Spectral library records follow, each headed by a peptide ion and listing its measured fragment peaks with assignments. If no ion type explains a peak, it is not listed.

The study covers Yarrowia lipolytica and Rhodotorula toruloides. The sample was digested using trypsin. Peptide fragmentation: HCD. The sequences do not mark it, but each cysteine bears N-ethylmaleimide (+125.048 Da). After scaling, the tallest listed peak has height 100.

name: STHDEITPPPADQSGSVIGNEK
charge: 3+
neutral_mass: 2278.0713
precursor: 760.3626
peakList:
- mz: 110.0705
  intensity: 4
  ion: "imm(H)"
- mz: 147.1121
  intensity: 9
  ion: "y1"
- mz: 187.1077
  intensity: 7
  ion: "internal-SV"
- mz: 244.0902
  intensity: 5
  ion: "internal-DQ"
- mz: 284.1219
  intensity: 6
  ion: "internal-PAD"
- mz: 326.1464
  intensity: 6
  ion: "b3"
- mz: 363.2016
  intensity: 5
  ion: "internal-PPPA"
- mz: 432.1981
  intensity: 17
  ion: "b8-H2O++"
- mz: 441.2000
  intensity: 19
  ion: "b8++"
- mz: 447.2189
  intensity: 21
  ion: "y4"
- mz: 478.2276
  intensity: 12
  ion: "internal-PPPAD"
- mz: 480.7228
  intensity: 5
  ion: "b9-H2O++"
- mz: 489.7271
  intensity: 9
  ion: "b9++"
- mz: 560.3013
  intensity: 19
  ion: "y5"
- mz: 570.2164
  intensity: 22
  ion: "b5"
- mz: 606.2838
  intensity: 8
  ion: "internal-PPPADQ"
- mz: 651.3214
  intensity: 8
  ion: "y13++"
- mz: 683.2984
  intensity: 22
  ion: "b6"
- mz: 690.8422
  intensity: 9
  ion: "y14-H2O++"
- mz: 699.8478
  intensity: 45
  ion: "y14++"
- mz: 739.3676
  intensity: 9
  ion: "y15-H2O++"
- mz: 746.4027
  intensity: 9
  ion: "y7"
- mz: 748.3715
  intensity: 100
  ion: "y15++"
- mz: 756.3552
  intensity: 7
  ion: "a7"
- mz: 766.3364
  intensity: 49
  ion: "b7-H2O"
- mz: 784.3469
  intensity: 65
  ion: "b7"
- mz: 803.4264
  intensity: 36
  ion: "y8"
- mz: 890.4576
  intensity: 38
  ion: "y9"
- mz: 978.4594
  intensity: 6
  ion: "b9"
- mz: 1018.5030
  intensity: 16
  ion: "y10"
- mz: 1133.5482
  intensity: 19
  ion: "y11"
- mz: 1146.5387
  intensity: 6
  ion: "b11"
- mz: 1204.5870
  intensity: 9
  ion: "y12"
- mz: 1301.6313
  intensity: 40
  ion: "y13"
- mz: 1398.6827
  intensity: 14
  ion: "y14"
Confidence: 99%

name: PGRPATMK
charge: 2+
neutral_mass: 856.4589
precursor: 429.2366
peakList:
- mz: 129.1018
  intensity: 71
  ion: "y1-H2O"
- mz: 130.0858
  intensity: 59
  ion: "y1-NH3"
- mz: 147.1123
  intensity: 84
  ion: "y1"
- mz: 260.1416
  intensity: 6
  ion: "y2-H2O"
- mz: 278.1528
  intensity: 29
  ion: "y2"
- mz: 281.6573
  intensity: 12
  ion: "b6-H2O++"
- mz: 290.6631
  intensity: 25
  ion: "b6++"
- mz: 294.1555
  intensity: 9
  ion: "b3-NH3"
- mz: 311.1825
  intensity: 34
  ion: "b3"
- mz: 347.1771
  intensity: 6
  ion: "b7-H2O++"
- mz: 356.1830
  intensity: 8
  ion: "b7++"
- mz: 379.2015
  intensity: 5
  ion: "y3"
- mz: 420.2306
  intensity: 47
  ion: "prec-H2O++"
- mz: 420.7236
  intensity: 33
  ion: "prec-NH3++"
- mz: 451.2762
  intensity: 8
  ion: "a5"
- mz: 479.2716
  intensity: 17
  ion: "b5"
- mz: 547.2892
  intensity: 15
  ion: "y5"
- mz: 552.3247
  intensity: 19
  ion: "a6"
- mz: 562.3093
  intensity: 58
  ion: "b6-H2O"
- mz: 580.3195
  intensity: 89
  ion: "b6"
- mz: 683.3647
  intensity: 71
  ion: "a7"
- mz: 693.3474
  intensity: 10
  ion: "b7-H2O"
- mz: 711.3600
  intensity: 100
  ion: "b7"
- mz: 742.3973
  intensity: 7
  ion: "y7-H2O"
- mz: 743.3840
  intensity: 9
  ion: "y7-NH3"
- mz: 760.4107
  intensity: 30
  ion: "y7"
Confidence: 98%